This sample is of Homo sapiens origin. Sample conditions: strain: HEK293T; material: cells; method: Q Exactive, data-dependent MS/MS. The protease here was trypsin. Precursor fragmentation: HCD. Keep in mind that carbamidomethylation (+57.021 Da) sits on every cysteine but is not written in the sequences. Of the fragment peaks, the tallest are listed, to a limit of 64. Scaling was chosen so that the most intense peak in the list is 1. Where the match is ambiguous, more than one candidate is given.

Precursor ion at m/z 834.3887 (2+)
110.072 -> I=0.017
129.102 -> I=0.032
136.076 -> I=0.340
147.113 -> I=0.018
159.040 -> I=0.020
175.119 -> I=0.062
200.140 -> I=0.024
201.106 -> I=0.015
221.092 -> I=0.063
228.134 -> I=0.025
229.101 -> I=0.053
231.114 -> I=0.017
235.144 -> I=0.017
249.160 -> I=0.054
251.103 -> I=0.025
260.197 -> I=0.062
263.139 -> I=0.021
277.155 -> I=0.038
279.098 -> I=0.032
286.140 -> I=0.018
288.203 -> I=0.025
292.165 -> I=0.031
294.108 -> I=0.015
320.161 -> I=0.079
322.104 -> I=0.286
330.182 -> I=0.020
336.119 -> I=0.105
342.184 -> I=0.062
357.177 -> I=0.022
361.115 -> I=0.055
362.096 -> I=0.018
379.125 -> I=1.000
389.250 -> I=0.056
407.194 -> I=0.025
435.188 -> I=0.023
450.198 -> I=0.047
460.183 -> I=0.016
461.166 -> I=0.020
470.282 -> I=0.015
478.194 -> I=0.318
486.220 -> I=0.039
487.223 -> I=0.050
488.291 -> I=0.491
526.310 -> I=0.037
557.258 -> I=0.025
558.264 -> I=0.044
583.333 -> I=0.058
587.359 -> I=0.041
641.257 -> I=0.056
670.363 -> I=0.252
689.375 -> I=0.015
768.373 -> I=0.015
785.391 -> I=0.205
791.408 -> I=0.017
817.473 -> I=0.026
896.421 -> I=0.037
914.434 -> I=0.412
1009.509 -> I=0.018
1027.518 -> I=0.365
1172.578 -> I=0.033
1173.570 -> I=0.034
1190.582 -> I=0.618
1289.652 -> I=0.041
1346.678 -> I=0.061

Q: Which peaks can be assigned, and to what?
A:
379.125	b3
1190.582	y10
914.434	y8
1027.518	y9
136.076	imm. Y
478.194	b4
322.104	b2
670.363	y6
785.391	y7
320.161	internal YGV
221.092	internal YG
175.119	y1
1346.678	y12
583.333	y5
389.250	y3
641.257	b5
361.115	b3-H2O
249.160	internal YL-CO
450.198	a4
1289.652	y11
277.155	internal YL
526.310	y4
896.421	y8-H2O
1172.578	y10-H2O
288.203	y2
263.139	internal VY
159.040	b1
1009.509	y9-H2O
110.072	imm. H
235.144	internal VY-CO
460.183	b4-H2O
294.108	a2

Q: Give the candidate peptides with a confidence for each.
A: (carb)-DYGVYLEDSGHTLR 0.99

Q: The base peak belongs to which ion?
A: At m/z 379.125 the ion is b3, which denotes the first 3 residues (DYG), charge 1+.

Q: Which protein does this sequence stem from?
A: Peroxiredoxin-4 (PRDX4, Q13162), residues 187 to 200.